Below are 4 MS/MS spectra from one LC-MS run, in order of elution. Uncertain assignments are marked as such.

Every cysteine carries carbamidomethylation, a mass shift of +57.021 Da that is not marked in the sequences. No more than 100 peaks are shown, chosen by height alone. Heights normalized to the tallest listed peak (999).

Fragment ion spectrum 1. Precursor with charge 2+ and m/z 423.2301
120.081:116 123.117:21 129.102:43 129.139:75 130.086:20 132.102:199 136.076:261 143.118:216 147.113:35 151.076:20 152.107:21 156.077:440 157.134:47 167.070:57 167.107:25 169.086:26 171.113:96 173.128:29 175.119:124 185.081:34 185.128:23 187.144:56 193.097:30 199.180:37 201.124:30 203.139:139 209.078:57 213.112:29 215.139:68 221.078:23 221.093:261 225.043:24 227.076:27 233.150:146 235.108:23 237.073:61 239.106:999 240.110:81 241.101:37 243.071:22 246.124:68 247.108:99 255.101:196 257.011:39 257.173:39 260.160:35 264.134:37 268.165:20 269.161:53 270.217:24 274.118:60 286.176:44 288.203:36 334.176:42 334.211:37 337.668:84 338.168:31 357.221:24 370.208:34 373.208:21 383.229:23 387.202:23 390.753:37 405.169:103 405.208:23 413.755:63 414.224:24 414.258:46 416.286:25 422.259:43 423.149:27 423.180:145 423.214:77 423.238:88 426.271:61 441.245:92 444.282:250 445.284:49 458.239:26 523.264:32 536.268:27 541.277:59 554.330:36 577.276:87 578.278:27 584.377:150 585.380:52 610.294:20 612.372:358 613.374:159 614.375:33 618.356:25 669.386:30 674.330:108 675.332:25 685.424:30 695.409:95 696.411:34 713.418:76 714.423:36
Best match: QYIATIH (75%)
Peaks accounted for: 136.076 [imm(Y)] | 156.077 [y_1] | 264.134 [a_2] | 269.161 [y_2] | 274.118 [b_2-H2O] | 370.208 [y_3] | 387.202 [b_3-H2O] | 405.208 [b_3] | 414.224 [precursor-H2O^2+] | 423.238 [y_4-H2O] | 441.245 [y_4] | 458.239 [b_4-H2O] | 554.330 [y_5]

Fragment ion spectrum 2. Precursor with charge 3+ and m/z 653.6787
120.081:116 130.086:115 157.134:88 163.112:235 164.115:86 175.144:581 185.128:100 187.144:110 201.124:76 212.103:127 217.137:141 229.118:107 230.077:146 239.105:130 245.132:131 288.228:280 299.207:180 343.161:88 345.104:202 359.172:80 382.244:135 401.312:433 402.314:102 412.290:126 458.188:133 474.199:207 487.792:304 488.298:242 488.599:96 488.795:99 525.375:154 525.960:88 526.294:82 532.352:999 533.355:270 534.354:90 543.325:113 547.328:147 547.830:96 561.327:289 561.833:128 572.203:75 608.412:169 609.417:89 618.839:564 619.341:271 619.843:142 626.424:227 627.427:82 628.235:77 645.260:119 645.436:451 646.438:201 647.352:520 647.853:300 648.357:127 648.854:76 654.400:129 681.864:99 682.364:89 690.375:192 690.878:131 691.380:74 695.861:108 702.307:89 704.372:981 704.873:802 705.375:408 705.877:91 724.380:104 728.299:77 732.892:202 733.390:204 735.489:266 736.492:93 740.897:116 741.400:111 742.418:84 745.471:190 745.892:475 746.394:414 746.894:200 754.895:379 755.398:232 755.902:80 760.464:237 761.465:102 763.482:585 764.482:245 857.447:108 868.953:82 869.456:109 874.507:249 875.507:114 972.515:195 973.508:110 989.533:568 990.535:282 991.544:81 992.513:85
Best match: LAM[Oxidation]AASDISLLDAQSAPLR (35%)
Peaks accounted for: 157.134 [a_2] | 185.128 [b_2] | 543.325 [y_5] | 742.418 [y_7] | 857.447 [y_8]

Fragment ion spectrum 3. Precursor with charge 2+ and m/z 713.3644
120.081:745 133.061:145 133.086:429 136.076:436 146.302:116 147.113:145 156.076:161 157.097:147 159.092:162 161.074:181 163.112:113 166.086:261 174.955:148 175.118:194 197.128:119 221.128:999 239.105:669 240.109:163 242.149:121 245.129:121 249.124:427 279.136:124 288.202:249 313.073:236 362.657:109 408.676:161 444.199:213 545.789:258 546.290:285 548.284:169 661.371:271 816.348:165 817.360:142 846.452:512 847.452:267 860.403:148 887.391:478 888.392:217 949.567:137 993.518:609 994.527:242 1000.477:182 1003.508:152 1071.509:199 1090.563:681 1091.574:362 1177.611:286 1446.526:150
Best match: TFSPFGQIMEIR (99%)
Peaks accounted for: 120.081 [imm(F)] | 175.118 [y_1] | 221.128 [a_2] | 242.149 [internal QI] | 245.129 [internal PF] | 249.124 [b_2] | 288.202 [y_2] | 545.789 [y_9^2+] | 546.290 [y_9^2+ isotope] | 548.284 [y_4] | 661.371 [y_5] | 846.452 [y_7] | 847.452 [y_7 isotope] | 993.518 [y_8] | 994.527 [y_8 isotope] | 1090.563 [y_9] | 1091.574 [y_9 isotope] | 1177.611 [y_10]

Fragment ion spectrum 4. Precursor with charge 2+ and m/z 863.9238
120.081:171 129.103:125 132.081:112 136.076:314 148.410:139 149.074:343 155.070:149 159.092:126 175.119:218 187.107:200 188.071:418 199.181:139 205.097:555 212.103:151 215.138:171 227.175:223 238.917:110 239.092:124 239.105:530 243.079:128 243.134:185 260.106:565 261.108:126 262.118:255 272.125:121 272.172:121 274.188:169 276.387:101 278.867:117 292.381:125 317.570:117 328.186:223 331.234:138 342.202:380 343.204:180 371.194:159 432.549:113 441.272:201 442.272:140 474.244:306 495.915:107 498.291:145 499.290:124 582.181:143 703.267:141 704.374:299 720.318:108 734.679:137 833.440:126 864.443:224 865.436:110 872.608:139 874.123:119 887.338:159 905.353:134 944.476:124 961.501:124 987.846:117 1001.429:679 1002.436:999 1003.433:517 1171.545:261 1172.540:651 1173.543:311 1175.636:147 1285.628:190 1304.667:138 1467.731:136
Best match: MQYETLQEELMALK (90%)
Peaks accounted for: 129.103 [y_1-H2O] | 136.076 [imm(Y)] | 243.079 [b_2-NH3] | 260.106 [b_2] | 261.108 [b_2 isotope] | 331.234 [y_3] | 833.440 [y_7] | 944.476 [y_8-NH3] | 961.501 [y_8] | 1175.636 [y_10] | 1304.667 [y_11] | 1467.731 [y_12]

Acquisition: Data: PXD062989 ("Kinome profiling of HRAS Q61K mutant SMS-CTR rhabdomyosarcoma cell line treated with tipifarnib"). Taxonomy: Homo sapiens. Study of adaptive kinome responses to the farnesyltransferase inhibitor tipifarnib in an HRAS Q61K mutant fusion-negative rhabdomyosarcoma cell line. Cells were exposed to 100 nM tipifarnib for 24 or 48 hours, and active kinases were captured by multiplexed kinase inhibitor beads for LC-MS profiling. Experimental condition: strain: SMS-CTR; material: rhabdomyosarcoma cell line; genotype: HRAS Q61K mutant; extract: multiplexed kinase inhibitor bead enrichment. Peptides were produced with trypsin as the protease. Which instrument and fragmentation? Q Exactive HF and HCD.